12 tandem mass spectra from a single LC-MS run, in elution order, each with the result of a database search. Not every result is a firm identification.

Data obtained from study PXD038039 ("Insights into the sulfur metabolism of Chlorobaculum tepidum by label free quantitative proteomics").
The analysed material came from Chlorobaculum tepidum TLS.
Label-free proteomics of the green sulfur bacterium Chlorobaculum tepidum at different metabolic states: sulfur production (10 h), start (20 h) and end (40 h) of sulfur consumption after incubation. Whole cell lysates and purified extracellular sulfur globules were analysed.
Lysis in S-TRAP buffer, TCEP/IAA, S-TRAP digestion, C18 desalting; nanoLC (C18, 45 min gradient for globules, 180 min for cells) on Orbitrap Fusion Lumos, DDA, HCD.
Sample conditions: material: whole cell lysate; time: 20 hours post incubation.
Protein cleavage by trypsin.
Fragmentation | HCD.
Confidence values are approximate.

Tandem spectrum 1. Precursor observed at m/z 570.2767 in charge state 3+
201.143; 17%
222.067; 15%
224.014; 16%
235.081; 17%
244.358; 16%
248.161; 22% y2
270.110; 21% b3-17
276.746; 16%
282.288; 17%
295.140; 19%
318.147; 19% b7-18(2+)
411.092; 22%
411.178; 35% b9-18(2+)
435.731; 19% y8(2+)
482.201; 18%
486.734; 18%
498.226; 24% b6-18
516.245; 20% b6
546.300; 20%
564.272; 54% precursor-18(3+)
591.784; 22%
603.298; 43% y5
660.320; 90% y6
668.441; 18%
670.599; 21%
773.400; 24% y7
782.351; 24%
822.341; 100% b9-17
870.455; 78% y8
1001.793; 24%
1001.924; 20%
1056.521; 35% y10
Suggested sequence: QGTASAHGEPLGPEETK
ID confidence: fairly high, 90%
Mass error: +1.1 ppm
Explained intensity: 63%

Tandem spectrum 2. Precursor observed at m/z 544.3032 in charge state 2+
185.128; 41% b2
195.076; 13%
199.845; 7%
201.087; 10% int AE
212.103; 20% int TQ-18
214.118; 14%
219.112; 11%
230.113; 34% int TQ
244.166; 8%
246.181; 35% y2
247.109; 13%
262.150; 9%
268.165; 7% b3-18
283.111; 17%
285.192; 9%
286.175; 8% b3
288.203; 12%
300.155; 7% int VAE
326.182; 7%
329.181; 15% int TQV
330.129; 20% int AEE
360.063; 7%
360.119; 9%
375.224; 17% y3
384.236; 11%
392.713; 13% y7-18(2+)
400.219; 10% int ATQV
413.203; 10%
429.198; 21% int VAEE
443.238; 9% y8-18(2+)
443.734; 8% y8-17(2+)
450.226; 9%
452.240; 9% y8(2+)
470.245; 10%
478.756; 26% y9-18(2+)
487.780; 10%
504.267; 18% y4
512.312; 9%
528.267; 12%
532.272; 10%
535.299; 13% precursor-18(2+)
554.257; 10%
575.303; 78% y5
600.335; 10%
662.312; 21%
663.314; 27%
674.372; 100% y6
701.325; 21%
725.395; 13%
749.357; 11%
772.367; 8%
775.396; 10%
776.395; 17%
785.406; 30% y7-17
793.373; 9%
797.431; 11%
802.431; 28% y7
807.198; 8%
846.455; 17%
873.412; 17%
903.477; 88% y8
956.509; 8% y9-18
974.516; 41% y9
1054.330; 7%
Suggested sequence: LATQVAEEVK
ID confidence: high, 99%
Mass error: -0.2 ppm
Explained intensity: 62%
Further peaks fit a co-eluting peptide: VNTAFYESR (2+), giving b2 214.118, y2 262.150, y4 554.257, y5 701.325, y6 772.367, y7 873.412

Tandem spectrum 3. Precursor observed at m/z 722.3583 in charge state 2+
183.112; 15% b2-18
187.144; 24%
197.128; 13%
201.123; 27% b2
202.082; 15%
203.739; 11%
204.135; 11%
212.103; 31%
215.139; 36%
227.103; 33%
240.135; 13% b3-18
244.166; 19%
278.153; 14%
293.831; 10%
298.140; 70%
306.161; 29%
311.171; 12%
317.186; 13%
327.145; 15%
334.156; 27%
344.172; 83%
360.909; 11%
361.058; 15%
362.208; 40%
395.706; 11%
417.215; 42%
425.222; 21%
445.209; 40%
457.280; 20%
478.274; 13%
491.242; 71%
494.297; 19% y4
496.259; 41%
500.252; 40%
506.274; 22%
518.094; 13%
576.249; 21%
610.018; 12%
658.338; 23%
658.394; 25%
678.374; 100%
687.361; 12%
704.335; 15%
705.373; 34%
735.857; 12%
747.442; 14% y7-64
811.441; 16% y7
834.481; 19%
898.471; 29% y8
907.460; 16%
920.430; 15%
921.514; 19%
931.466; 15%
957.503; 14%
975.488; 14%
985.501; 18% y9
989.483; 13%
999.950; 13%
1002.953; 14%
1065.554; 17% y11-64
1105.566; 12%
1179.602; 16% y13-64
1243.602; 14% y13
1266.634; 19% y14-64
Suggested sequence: LSGGGSSSGLM[Oxidation]SFLK
ID confidence: fairly high, 90%
Mass error: -3.8 ppm
Explained intensity: 14%

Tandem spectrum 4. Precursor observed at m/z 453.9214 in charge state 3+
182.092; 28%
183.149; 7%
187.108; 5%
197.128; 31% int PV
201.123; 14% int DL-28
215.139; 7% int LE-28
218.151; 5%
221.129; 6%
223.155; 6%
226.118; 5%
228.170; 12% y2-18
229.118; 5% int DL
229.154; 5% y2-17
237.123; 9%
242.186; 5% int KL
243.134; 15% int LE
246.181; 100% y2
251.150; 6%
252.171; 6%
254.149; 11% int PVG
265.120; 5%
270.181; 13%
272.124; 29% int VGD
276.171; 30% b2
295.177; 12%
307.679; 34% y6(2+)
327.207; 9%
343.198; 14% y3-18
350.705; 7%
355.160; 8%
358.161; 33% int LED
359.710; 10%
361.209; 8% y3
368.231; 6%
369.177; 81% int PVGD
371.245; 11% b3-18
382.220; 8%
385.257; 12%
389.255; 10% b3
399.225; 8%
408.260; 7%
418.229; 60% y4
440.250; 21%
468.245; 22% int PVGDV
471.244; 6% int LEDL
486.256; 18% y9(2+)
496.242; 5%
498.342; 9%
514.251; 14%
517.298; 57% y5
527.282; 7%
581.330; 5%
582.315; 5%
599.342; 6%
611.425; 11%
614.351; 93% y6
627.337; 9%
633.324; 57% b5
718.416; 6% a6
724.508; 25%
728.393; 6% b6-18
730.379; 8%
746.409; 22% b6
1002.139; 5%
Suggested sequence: FKLEDLPVGDVK
ID confidence: high, 99%
Mass error: -1.6 ppm
Explained intensity: 71%

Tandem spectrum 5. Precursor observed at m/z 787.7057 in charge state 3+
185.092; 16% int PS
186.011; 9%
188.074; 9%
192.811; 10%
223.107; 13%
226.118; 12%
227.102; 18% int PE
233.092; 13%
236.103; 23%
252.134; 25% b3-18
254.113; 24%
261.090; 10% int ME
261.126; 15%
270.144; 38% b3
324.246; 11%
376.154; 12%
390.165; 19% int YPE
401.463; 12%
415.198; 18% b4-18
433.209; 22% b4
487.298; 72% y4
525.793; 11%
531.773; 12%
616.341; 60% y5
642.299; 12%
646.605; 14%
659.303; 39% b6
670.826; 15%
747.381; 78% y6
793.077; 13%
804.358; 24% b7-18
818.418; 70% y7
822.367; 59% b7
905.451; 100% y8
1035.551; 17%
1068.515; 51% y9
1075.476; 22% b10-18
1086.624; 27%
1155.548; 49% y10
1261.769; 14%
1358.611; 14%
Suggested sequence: PATYPEYPSSLSYSAMEAQIR
ID confidence: high, 99%
Mass error: -1.8 ppm
Explained intensity: 72%

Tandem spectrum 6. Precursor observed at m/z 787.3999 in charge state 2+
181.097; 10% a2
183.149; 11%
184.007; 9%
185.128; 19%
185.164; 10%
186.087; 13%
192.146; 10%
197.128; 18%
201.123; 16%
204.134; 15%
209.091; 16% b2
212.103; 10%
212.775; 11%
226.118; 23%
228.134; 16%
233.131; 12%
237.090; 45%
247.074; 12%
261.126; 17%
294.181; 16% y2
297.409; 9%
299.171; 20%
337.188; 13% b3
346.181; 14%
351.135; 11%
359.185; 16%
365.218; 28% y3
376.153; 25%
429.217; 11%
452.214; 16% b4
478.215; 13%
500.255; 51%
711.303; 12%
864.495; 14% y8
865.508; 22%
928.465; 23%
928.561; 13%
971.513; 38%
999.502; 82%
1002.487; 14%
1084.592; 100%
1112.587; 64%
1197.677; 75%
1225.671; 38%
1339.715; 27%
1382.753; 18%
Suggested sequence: [Gln->pyro-Glu]-QPKDEEPFAALAFK
ID confidence: fairly high, 90%
Mass error: +1.8 ppm
Explained intensity: 11%

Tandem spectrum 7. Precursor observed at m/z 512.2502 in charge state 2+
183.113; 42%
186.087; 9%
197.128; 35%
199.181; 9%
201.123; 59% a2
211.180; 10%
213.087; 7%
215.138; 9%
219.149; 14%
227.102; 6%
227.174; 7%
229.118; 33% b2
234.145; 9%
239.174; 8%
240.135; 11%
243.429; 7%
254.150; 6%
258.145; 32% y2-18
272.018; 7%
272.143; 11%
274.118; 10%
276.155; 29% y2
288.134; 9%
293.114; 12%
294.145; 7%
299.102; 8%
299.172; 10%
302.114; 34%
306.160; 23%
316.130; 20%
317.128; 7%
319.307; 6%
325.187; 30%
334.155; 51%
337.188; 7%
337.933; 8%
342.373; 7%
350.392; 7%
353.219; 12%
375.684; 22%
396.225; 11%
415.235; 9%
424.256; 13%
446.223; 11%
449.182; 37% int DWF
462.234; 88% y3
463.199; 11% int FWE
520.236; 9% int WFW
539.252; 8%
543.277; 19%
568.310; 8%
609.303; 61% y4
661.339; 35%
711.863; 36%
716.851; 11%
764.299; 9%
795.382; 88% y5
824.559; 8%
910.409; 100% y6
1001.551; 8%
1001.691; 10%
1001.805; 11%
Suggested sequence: LDWFWEK
ID confidence: high, 99%
Mass error: -0.3 ppm
Explained intensity: 44%

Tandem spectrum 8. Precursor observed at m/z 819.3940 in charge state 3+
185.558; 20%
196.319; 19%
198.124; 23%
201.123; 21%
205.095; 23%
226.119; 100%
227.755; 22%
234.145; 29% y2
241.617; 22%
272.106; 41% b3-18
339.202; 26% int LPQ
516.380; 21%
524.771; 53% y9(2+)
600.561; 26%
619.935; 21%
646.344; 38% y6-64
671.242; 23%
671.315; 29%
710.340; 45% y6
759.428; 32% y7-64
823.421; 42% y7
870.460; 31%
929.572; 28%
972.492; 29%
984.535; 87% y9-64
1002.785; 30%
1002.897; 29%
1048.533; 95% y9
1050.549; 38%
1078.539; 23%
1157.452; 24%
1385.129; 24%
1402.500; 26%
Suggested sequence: MASIDGQVFGSDSLPQLSEM[Oxidation]LSK
ID confidence: low, 60%

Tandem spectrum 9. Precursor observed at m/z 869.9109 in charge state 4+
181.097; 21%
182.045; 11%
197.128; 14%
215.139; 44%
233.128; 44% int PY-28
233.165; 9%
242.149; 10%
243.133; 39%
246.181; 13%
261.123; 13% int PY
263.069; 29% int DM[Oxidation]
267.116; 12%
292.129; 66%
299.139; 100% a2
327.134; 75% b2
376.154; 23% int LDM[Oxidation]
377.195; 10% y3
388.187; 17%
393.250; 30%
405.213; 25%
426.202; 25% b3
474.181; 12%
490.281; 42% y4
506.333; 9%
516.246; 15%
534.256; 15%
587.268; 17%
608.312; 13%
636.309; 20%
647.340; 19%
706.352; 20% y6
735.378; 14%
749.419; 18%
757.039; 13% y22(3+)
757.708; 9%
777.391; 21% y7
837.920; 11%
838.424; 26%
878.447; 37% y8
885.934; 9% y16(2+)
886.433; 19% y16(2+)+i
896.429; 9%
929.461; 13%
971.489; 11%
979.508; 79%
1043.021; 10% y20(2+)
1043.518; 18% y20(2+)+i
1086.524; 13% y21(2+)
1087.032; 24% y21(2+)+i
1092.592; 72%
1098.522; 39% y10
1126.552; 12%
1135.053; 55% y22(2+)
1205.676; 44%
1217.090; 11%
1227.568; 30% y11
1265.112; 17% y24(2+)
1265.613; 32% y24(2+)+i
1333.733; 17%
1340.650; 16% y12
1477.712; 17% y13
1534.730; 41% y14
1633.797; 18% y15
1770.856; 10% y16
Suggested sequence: YYVLDM[Oxidation]FPYPSGSGLHVGHLEGYTATDIMAR
ID confidence: high, 99%
Mass error: -2.1 ppm
Explained intensity: 51%
Further peaks fit a co-eluting peptide: ELYQLLTENEIFVK (2+), giving b2 243.133, y2 246.181, y3 393.250, y4 506.333, b4 534.256, b5 647.340, y6 749.419, y8 979.508, y9 1092.592, y10 1205.676, y11 1333.733

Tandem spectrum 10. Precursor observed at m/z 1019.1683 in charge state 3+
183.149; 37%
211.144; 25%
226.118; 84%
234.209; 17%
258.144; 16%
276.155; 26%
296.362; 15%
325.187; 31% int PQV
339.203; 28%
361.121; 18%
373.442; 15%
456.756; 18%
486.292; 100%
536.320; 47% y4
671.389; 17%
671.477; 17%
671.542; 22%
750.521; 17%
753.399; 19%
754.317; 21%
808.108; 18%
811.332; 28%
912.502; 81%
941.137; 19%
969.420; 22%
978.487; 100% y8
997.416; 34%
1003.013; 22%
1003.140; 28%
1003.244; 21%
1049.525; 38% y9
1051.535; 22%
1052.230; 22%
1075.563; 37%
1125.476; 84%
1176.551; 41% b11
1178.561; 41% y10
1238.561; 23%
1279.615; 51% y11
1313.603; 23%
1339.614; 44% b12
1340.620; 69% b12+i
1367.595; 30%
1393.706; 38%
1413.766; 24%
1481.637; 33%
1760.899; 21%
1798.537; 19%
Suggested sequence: TIMGGIHSTFMYPQVLTEAPETDYVVR
ID confidence: fairly high, 90%
Mass error: -0.0 ppm
Explained intensity: 29%

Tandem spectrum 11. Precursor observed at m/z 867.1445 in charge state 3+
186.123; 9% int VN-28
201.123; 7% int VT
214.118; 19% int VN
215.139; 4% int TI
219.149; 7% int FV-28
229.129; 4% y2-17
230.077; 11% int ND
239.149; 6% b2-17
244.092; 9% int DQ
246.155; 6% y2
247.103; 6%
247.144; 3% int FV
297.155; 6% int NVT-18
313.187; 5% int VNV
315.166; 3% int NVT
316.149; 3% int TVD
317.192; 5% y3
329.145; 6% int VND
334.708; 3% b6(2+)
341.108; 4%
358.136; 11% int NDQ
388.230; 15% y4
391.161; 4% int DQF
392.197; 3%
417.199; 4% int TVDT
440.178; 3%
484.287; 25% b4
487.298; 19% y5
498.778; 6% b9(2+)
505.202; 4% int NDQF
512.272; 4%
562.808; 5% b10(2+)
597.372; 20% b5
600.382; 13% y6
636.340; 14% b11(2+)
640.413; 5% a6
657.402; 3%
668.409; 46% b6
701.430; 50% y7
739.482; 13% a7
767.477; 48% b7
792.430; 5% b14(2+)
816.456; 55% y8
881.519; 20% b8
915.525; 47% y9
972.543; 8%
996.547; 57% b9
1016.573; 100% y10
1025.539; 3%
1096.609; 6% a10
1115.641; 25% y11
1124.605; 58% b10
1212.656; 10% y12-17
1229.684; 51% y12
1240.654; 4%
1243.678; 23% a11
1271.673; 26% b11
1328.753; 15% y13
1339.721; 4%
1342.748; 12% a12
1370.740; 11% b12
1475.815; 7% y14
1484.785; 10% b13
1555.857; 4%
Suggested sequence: VRLDIAVNDQFVNVTVDTIVAAAR
ID confidence: high, 99%
Mass error: -0.5 ppm
Explained intensity: 95%

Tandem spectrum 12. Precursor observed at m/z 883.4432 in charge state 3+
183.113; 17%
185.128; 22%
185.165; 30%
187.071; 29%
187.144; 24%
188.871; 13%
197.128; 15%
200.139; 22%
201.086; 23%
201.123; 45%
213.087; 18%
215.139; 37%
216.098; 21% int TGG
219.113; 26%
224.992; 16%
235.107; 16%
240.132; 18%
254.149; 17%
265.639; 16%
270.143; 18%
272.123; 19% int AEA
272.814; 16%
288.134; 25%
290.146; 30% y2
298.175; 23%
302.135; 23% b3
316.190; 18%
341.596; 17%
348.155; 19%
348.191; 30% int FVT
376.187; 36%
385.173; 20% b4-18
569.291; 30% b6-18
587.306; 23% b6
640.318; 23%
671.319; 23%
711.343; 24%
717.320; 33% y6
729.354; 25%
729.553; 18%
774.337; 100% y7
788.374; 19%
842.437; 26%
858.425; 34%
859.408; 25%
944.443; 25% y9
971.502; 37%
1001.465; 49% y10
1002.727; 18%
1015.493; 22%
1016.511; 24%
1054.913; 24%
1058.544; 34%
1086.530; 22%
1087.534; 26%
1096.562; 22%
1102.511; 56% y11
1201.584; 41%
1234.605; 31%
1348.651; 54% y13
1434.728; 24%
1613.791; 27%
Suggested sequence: DSVTLALTEAEAVFVTGGLGPTNDDR
ID confidence: fairly high, 90%
Mass error: +3.8 ppm
Explained intensity: 31%